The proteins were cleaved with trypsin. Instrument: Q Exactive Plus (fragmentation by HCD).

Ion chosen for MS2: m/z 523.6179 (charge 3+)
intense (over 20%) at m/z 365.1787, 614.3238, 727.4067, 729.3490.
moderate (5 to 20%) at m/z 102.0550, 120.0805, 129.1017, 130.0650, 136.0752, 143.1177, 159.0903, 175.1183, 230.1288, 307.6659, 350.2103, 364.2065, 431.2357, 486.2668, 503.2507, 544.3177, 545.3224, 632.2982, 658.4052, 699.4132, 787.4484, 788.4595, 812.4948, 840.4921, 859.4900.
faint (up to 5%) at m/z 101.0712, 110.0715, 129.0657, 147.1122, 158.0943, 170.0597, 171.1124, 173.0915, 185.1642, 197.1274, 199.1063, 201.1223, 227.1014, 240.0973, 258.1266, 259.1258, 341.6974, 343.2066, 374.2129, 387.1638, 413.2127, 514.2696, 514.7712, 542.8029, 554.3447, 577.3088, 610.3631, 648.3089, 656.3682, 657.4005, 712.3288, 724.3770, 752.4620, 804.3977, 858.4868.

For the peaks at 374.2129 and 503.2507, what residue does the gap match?
The peaks are 129.0378 apart, matching glutamate (E) with residue mass 129.0426.

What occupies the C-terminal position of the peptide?
R, arginine.

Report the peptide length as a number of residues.
13 residues.

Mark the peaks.
175.1183 (y(1)); 374.2129 (y(3)); 503.2507 (y(4)); 632.2982 (y(5)); 729.3490 (y(6)); 365.1787 (y(6)++); 486.2668 (b(4)); 614.3238 (b(5)); 307.6659 (b(5)++); 727.4067 (b(6)); 364.2065 (b(6)++); 840.4921 (b(7)); 158.0943 (y(1)-NH3); 712.3288 (y(6)-NH3); 699.4132 (a(6)); 812.4948 (a(7)); 199.1063 (PE-CO internal); 227.1014 (PE internal); 101.0712 (immonium Q); 102.0550 (immonium E)

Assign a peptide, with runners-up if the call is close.
SRLEQLIPEEQAR
Confidence in the match: secure
Competing matches: none in contention

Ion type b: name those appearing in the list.
b4, b5, b6 and b7.

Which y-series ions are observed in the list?
y1, y3, y4, y5 and y6.